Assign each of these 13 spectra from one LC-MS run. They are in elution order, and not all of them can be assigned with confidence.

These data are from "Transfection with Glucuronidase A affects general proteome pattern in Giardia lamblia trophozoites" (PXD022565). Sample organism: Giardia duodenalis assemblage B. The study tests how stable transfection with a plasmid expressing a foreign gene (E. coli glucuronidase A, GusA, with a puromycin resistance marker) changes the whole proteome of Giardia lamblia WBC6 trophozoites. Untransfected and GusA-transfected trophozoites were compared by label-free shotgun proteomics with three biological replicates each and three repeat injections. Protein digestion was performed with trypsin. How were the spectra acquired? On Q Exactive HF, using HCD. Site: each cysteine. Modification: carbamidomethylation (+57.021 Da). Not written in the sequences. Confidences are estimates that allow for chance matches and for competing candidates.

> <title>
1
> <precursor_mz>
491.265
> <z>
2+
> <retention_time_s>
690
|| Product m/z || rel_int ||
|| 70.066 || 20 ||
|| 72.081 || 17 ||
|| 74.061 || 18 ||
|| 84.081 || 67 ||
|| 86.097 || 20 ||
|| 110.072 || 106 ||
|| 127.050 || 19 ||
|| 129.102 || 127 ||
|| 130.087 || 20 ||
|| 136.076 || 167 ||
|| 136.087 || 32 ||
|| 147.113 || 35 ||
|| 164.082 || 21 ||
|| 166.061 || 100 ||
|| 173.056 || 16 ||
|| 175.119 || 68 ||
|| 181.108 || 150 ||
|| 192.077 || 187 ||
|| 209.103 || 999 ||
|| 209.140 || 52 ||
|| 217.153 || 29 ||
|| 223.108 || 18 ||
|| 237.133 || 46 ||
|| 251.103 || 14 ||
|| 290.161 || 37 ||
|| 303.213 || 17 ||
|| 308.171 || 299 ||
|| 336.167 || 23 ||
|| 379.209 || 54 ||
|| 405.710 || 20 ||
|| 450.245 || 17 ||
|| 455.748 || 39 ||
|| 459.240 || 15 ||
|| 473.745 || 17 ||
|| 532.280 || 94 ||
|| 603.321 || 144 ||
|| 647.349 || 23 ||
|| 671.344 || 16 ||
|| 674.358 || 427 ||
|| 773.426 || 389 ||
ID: AHVAAGAQTR, high, 99%
Mods: none
Matched intensity: 74%
Observed mass: 980.515 Da
Annotation: 175.119 [y(1)], 532.280 [y(5)], 603.321 [y(6)], 674.358 [y(7)], 773.426 [y(8)], 455.748 [y(9)²⁺], 209.103 [b(2)], 308.171 [b(3)], 379.209 [b(4)], 450.245 [b(5)], 290.161 [b(3)-H2O], 181.108 [a(2)], 209.140 [internal-HV-CO], 237.133 [internal-HV], 72.081 [imm V], 74.061 [imm T], 110.072 [imm H]

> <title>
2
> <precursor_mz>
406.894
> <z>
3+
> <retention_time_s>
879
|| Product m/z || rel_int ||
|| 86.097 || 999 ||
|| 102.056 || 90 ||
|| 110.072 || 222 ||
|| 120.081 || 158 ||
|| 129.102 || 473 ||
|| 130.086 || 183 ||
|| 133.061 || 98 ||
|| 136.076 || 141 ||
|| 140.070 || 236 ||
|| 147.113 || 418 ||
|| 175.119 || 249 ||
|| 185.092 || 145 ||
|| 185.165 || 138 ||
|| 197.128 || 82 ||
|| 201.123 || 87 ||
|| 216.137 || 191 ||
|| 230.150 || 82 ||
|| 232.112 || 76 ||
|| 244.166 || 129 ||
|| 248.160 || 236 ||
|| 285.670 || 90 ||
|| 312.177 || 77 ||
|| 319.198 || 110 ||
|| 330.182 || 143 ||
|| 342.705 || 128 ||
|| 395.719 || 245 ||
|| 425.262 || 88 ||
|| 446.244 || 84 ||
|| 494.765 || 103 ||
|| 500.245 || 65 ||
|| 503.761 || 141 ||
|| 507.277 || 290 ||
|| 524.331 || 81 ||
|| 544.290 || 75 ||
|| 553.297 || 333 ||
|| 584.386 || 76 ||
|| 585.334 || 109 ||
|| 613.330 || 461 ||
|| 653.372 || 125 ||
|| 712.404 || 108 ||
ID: IVRDEVTSATK, high, 99%
Mods: none
Matched intensity: 60%
Observed mass: 1217.660 Da
Annotation: 147.113 [y(1)], 248.160 [y(2)], 319.198 [y(3)], 507.277 [y(5)], 503.761 [y(9)²⁺], 553.297 [y(10)²⁺], 613.330 [b(5)], 712.404 [b(6)], 129.102 [y(1)-H2O], 130.086 [y(1)-NH3], 230.150 [y(2)-H2O], 544.290 [y(10)-H2O²⁺], 185.165 [a(2)], 585.334 [a(5)], 201.123 [internal-VT], 500.245 [internal-VRDE], 86.097 [imm L/I], 102.056 [imm E]

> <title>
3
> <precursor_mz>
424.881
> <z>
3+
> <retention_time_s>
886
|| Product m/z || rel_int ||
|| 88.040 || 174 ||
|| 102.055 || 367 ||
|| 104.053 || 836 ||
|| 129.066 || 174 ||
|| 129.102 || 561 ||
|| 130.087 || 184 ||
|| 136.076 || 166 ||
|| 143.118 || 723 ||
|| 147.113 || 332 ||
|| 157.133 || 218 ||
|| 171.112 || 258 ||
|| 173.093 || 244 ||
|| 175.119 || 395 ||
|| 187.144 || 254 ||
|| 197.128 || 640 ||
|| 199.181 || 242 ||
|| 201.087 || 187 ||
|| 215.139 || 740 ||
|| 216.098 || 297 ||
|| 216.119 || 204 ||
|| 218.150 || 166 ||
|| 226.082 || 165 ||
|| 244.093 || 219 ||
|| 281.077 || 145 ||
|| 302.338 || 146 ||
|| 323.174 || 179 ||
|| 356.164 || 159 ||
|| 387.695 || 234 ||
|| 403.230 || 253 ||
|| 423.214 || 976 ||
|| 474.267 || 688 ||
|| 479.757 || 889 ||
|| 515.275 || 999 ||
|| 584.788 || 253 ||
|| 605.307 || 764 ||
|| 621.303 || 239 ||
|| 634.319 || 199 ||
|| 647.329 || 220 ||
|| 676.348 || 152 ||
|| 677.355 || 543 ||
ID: NEAIAEEANRR, high, 99%
Mods: none
Matched intensity: 32%
Observed mass: 1271.621 Da
Annotation: 175.119 [y(1)], 323.174 [y(5)²⁺], 387.695 [y(6)²⁺], 423.214 [y(7)²⁺], 479.757 [y(8)²⁺], 515.275 [y(9)²⁺], 244.093 [b(2)], 226.082 [b(2)-H2O], 216.098 [a(2)], 102.055 [imm E]

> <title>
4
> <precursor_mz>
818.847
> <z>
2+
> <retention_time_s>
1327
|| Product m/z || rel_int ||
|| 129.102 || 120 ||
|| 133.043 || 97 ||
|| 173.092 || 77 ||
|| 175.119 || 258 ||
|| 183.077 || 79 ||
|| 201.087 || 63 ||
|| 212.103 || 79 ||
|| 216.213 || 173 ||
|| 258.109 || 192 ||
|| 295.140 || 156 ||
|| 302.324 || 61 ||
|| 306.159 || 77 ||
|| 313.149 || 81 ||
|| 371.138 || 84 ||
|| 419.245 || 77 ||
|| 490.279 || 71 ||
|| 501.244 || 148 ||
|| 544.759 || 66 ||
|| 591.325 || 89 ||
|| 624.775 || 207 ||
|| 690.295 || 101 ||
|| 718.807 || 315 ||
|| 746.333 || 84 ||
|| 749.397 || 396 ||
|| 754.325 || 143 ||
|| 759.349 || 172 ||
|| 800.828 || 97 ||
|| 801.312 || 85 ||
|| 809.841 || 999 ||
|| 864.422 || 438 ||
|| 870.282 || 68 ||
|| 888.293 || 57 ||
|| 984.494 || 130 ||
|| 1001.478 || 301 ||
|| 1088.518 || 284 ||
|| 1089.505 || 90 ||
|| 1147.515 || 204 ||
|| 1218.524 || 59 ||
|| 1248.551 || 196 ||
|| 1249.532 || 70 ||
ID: EAGMCSHDGTTALMR, high, 99%
Mods: only the fixed ones
Matched intensity: 75%
Observed mass: 1635.679 Da
Annotation: 175.119 [y(1)], 306.159 [y(2)], 419.245 [y(3)], 490.279 [y(4)], 591.325 [y(5)], 749.397 [y(7)], 864.422 [y(8)], 1001.478 [y(9)], 501.244 [y(9)²⁺], 1088.518 [y(10)], 544.759 [y(10)²⁺], 1248.551 [y(11)], 624.775 [y(11)²⁺], 690.295 [y(12)²⁺], 718.807 [y(13)²⁺], 754.325 [y(14)²⁺], 201.087 [b(2)], 258.109 [b(3)], 888.293 [b(8)], 183.077 [b(2)-H2O], 371.138 [b(4)-H2O], 870.282 [b(8)-H2O], 173.092 [a(2)], 809.841 [precursor-H2O²⁺], 133.043 [imm C(cam)]

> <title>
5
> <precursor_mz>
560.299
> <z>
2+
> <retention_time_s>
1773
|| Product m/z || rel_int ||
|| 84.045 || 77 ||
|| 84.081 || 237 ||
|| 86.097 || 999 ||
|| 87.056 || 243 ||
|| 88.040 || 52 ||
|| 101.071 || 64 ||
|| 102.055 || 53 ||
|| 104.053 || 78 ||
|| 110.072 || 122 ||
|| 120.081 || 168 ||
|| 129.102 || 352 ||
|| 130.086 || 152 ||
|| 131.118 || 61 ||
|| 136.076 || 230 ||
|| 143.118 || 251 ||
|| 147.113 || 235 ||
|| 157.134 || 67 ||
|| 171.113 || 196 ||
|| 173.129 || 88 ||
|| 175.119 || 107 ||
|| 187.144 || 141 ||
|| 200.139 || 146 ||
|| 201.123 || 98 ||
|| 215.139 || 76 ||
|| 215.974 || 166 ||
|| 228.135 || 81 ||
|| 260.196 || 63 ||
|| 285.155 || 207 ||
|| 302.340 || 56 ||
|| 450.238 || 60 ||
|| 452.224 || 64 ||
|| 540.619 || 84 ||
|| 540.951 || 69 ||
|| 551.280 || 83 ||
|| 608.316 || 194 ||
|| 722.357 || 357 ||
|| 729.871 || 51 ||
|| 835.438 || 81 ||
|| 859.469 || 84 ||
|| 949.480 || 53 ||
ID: GLNINGVNRY, high, 99%
Mods: none
Matched intensity: 51%
Observed mass: 1118.583 Da
Annotation: 452.224 [y(3)], 608.316 [y(5)], 722.357 [y(6)], 835.438 [y(7)], 949.480 [y(8)], 171.113 [b(2)], 285.155 [b(3)], 143.118 [a(2)], 200.139 [internal-LN-CO], 228.135 [internal-LN], 86.097 [imm L/I], 87.056 [imm N], 136.076 [imm Y]

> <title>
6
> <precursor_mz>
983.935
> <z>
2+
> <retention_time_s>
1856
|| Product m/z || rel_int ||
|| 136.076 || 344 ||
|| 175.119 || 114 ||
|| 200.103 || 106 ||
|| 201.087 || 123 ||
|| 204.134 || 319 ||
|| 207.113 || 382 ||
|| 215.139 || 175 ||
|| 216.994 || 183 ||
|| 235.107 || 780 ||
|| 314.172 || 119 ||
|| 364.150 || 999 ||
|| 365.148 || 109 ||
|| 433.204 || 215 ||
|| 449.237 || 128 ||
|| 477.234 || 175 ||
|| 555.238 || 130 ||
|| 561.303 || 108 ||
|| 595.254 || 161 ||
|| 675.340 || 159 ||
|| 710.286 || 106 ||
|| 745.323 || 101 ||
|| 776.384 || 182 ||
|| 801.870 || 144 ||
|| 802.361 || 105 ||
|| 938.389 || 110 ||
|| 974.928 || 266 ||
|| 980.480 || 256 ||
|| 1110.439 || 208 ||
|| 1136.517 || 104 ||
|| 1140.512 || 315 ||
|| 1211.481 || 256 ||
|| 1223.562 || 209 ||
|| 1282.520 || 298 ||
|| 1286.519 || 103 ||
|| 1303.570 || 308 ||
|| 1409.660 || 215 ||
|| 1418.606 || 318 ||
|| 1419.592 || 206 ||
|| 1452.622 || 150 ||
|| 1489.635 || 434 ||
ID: QASLDGLATGDVEDGGSSCK, fairly high, 90%
Mods: only the fixed ones
Matched intensity: 19%
Observed mass: 1965.855 Da
Annotation: 595.254 [y(6)], 710.286 [y(7)], 938.389 [y(9)], 1110.439 [y(11)], 1211.481 [y(12)], 1282.520 [y(13)], 1452.622 [y(15)], 200.103 [b(2)], 555.238 [b(6)-NH3], 974.928 [precursor-H2O²⁺]
Probably mixed in: YAEIADYCGFTNKNDGK/2 at m/z 983.43, with 204.134 [y(2)], 235.107 [b(2)], 364.150 [b(3)], 433.204 [y(4)], 477.234 [b(4)], 561.303 [y(5)], 675.340 [y(6)], 776.384 [y(7)], 980.480 [y(9)], 1140.512 [y(10)], 1303.570 [y(11)], 1418.606 [y(12)], 1489.635 [y(13)]

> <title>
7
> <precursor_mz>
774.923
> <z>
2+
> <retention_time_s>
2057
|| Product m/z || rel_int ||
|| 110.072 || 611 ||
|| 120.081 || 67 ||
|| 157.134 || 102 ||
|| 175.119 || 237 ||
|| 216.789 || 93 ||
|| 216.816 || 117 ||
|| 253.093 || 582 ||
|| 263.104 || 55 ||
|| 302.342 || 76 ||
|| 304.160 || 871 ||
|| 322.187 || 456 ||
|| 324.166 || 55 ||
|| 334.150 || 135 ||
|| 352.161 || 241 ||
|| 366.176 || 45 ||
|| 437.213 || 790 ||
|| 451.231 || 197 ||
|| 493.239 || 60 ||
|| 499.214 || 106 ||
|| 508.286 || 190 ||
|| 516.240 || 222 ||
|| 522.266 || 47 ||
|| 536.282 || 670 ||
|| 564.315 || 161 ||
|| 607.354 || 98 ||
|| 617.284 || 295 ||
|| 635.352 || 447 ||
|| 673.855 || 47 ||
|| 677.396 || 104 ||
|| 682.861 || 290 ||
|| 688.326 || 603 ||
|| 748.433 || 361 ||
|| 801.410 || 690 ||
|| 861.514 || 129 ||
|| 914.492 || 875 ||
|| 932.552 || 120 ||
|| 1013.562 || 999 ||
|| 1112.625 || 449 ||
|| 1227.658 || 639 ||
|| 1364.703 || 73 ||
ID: AIHDVVLIATPDER, high, 99%
Mods: none
Matched intensity: 92%
Observed mass: 1547.831 Da
Annotation: 175.119 [y(1)], 304.160 [y(2)], 516.240 [y(4)], 617.284 [y(5)], 688.326 [y(6)], 801.410 [y(7)], 914.492 [y(8)], 1013.562 [y(9)], 1112.625 [y(10)], 1227.658 [y(11)], 1364.703 [y(12)], 682.861 [y(12)²⁺], 322.187 [b(3)], 437.213 [b(4)], 536.282 [b(5)], 635.352 [b(6)], 748.433 [b(7)], 861.514 [b(8)], 932.552 [b(9)], 499.214 [y(4)-NH3], 673.855 [y(12)-H2O²⁺], 157.134 [a(2)], 508.286 [a(5)], 607.354 [a(6)], 253.093 [internal-HD], 352.161 [internal-HDV], 366.176 [internal-IHD], 451.231 [internal-HDVV], 110.072 [imm H]

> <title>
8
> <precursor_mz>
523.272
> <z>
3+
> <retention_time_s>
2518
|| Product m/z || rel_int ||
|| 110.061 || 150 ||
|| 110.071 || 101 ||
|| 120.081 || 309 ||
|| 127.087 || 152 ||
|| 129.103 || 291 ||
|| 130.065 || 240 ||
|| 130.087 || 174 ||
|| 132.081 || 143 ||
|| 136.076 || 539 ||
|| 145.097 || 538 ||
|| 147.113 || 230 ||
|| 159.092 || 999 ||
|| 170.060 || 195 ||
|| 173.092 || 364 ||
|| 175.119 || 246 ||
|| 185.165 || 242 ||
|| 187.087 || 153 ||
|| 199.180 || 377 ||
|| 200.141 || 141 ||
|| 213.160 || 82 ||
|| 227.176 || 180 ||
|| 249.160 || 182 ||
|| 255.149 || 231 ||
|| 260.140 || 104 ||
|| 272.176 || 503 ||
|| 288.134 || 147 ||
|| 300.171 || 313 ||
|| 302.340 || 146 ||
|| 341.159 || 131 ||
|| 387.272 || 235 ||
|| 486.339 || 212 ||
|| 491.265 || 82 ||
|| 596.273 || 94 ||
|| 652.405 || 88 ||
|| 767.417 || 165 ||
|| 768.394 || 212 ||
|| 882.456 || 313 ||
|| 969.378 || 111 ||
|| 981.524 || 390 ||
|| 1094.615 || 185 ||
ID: DTHELEEDLVLVR, fairly high, 90%
Mods: none
Matched intensity: 10%
Observed mass: 1566.794 Da
Annotation: 175.119 [y(1)], 387.272 [y(3)], 486.339 [y(4)], 596.273 [b(5)], 969.378 [b(8)], 110.071 [imm H]
Probably mixed in: ATWLIVDDKYTLK/3 at m/z 522.62, with 147.113 [y(1)], 173.092 [b(2)], 652.405 [y(5)], 882.456 [y(7)], 981.524 [y(8)], 1094.615 [y(9)]

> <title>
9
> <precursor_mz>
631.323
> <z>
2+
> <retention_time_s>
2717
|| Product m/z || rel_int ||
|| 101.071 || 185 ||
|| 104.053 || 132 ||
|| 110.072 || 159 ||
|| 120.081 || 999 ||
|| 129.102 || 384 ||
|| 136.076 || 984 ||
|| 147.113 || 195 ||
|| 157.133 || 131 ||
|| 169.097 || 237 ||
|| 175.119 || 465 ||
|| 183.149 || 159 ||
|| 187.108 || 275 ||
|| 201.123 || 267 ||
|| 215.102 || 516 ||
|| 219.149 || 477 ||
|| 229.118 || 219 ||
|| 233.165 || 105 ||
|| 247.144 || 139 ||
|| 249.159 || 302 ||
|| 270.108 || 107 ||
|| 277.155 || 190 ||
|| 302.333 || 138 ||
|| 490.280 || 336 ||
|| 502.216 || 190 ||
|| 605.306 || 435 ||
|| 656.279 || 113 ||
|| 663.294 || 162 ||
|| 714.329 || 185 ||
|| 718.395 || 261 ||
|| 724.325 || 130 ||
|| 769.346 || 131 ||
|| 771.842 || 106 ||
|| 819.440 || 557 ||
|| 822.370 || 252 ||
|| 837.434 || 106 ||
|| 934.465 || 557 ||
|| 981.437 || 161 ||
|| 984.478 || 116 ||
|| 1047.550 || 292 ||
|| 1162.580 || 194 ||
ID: VDLDTLDMALR, fairly high, 90%
Mods: none
Matched intensity: 36%
Observed mass: 1260.631 Da
Annotation: 175.119 [y(1)], 490.280 [y(4)], 605.306 [y(5)], 718.395 [y(6)], 819.440 [y(7)], 934.465 [y(8)], 1047.550 [y(9)], 1162.580 [y(10)], 215.102 [b(2)], 187.108 [a(2)], 104.053 [imm M]

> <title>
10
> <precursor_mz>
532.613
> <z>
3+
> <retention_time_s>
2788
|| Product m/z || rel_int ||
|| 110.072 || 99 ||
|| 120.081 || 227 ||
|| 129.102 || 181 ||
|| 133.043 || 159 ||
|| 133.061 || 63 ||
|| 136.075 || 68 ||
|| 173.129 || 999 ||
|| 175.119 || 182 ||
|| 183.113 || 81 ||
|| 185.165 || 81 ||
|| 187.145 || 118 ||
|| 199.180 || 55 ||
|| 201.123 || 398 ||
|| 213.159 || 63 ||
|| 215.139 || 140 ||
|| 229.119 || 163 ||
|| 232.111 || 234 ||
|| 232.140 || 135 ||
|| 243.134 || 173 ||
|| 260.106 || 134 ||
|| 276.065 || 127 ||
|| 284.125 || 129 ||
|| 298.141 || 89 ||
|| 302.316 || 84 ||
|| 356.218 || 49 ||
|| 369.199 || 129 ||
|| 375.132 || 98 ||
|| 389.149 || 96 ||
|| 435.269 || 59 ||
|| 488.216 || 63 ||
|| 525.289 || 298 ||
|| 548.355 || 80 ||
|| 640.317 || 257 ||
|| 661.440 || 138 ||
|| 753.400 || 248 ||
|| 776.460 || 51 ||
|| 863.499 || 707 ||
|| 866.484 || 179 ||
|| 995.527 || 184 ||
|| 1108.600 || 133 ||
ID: IDCVIELLDGVHGR, high, 99%
Mods: only the fixed ones
Matched intensity: 39%
Observed mass: 1594.817 Da
Annotation: 175.119 [y(1)], 232.140 [y(2)], 369.199 [y(3)], 525.289 [y(5)], 640.317 [y(6)], 753.400 [y(7)], 866.484 [y(8)], 995.527 [y(9)], 229.119 [b(2)], 389.149 [b(3)], 488.216 [b(4)], 201.123 [a(2)], 356.218 [internal-IEL], 375.132 [internal-DCV], 110.072 [imm H], 133.043 [imm C(cam)]
Probably mixed in: TVSDLLLFR/2 at m/z 532.31, with 435.269 [y(3)], 548.355 [y(4)], 661.440 [y(5)], 863.499 [y(7)]

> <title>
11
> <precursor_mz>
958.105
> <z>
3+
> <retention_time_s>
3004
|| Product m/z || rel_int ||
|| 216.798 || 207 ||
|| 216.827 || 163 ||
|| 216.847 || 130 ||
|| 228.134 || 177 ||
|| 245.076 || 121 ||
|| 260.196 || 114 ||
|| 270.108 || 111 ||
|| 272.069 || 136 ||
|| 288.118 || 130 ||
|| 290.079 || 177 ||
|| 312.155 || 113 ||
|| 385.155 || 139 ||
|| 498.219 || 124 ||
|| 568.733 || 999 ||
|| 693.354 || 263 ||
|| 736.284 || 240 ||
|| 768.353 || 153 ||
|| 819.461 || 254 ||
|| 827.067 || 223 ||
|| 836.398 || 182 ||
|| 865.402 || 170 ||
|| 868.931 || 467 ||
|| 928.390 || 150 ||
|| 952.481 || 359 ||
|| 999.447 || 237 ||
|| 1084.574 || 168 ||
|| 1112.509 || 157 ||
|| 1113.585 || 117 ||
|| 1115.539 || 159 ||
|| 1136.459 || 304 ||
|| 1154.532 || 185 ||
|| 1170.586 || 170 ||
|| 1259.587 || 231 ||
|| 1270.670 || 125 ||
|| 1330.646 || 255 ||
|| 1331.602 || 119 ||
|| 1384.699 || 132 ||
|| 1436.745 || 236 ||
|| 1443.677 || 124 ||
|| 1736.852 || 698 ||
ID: YDDARDERDPPGFLAGFNPMASFQR, low, 60%
Observed mass: 2871.293 Da
Annotation: 836.398 [y(7)], 1154.532 [y(10)], 1736.852 [y(16)], 868.931 [y(16)²⁺], 827.067 [y(22)³⁺], 736.284 [b(6)], 1136.459 [b(9)], 568.733 [b(9)²⁺]

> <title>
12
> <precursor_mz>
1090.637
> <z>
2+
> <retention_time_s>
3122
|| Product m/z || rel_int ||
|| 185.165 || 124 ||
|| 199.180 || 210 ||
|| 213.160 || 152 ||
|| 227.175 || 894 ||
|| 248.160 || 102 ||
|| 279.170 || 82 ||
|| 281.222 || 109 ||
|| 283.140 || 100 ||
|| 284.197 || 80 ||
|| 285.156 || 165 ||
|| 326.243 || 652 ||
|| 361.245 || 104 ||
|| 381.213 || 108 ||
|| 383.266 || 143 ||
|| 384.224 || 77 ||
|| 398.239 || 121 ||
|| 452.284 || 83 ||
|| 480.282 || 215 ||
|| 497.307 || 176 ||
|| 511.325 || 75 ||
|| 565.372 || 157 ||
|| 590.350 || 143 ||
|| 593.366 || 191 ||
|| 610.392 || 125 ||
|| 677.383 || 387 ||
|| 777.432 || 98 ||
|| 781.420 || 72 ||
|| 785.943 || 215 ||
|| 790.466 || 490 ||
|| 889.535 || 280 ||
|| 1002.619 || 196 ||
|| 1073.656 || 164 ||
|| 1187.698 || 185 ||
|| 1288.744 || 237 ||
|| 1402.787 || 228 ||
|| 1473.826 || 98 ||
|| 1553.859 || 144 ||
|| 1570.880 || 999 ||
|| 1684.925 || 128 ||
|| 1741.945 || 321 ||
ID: ILVIGNPANTNALVLSTQLTK, high, 99%
Mods: none
Matched intensity: 88%
Observed mass: 2179.259 Da
Annotation: 248.160 [y(2)], 361.245 [y(3)], 590.350 [y(5)], 677.383 [y(6)], 790.466 [y(7)], 889.535 [y(8)], 1002.619 [y(9)], 1073.656 [y(10)], 1187.698 [y(11)], 1288.744 [y(12)], 1402.787 [y(13)], 1473.826 [y(14)], 1570.880 [y(15)], 785.943 [y(15)²⁺], 1684.925 [y(16)], 1741.945 [y(17)], 227.175 [b(2)], 326.243 [b(3)], 610.392 [b(6)], 1553.859 [y(15)-NH3], 777.432 [y(15)-NH3²⁺], 593.366 [b(6)-NH3], 199.180 [a(2)], 185.165 [internal-LV-CO], 213.160 [internal-LV], 283.140 [internal-NPA], 284.197 [internal-ALV], 285.156 [internal-IGN], 383.266 [internal-LVIG], 384.224 [internal-VIGN], 398.239 [internal-NALV]

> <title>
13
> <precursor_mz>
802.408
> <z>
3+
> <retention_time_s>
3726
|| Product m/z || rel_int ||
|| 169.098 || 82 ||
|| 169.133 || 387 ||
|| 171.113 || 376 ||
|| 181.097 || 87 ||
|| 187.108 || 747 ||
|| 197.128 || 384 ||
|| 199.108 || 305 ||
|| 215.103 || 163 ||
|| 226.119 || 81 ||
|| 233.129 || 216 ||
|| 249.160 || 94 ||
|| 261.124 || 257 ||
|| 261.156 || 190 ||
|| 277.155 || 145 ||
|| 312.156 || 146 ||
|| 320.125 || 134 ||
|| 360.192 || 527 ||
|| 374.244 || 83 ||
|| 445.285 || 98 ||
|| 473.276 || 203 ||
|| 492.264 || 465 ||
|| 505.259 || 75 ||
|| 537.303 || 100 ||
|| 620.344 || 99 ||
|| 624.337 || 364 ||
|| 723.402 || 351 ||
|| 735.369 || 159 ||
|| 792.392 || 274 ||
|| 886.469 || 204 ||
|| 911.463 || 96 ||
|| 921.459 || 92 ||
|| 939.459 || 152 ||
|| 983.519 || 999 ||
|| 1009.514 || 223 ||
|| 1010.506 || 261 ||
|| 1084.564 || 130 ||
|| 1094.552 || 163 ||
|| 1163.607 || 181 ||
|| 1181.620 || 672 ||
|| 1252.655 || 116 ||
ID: DVPVYLFDGFAPTPYVSYLNK, high, 99%
Mods: none
Matched intensity: 85%
Observed mass: 2404.202 Da
Annotation: 261.156 [y(2)], 374.244 [y(3)], 537.303 [y(4)], 624.337 [y(5)], 723.402 [y(6)], 886.469 [y(7)], 983.519 [y(8)], 492.264 [y(8)²⁺], 1084.564 [y(9)], 1181.620 [y(10)], 1252.655 [y(11)], 215.103 [b(2)], 312.156 [b(3)], 1163.607 [y(10)-H2O], 187.108 [a(2)], 169.098 [internal-AP], 169.133 [internal-VP-CO], 171.113 [internal-PT-CO], 181.097 [internal-PT-H2O], 197.128 [internal-VP], 199.108 [internal-PT], 233.129 [internal-PY-CO], 249.160 [internal-YL-CO], 261.124 [internal-PY], 277.155 [internal-YL], 320.125 [internal-FDG], 360.192 [internal-PVY], 473.276 [internal-PVYL], 620.344 [internal-PVYLF], 735.369 [internal-PVYLFD]